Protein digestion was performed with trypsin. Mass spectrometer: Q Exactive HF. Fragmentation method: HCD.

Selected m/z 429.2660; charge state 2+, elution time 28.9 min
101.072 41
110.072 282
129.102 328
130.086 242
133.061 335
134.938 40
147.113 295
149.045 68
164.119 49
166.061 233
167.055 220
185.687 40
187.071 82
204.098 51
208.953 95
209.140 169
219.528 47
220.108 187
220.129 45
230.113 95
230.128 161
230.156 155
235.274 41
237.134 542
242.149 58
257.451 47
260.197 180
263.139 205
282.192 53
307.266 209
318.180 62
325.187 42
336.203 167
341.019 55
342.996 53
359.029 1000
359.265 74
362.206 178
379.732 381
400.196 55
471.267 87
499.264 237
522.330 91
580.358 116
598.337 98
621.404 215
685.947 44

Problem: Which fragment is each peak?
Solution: 147.113 (y1 +K), 260.197 (y2 +L), 359.265 (y3 +V), 522.330 (y4 +Y), 379.732 (y6²⁺ +HV), 237.134 (b2 +VH), 336.203 (b3 +V), 499.264 (b4 +Y), 598.337 (b5 +V), 129.102 (y1-H2O), 130.086 (y1-NH3), 209.140 (a2), 362.206 (int. VYV), 400.196 (int. HVY), 110.072 (Imm-H)

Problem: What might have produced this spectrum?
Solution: VHVYVLK
Estimated probability: 99%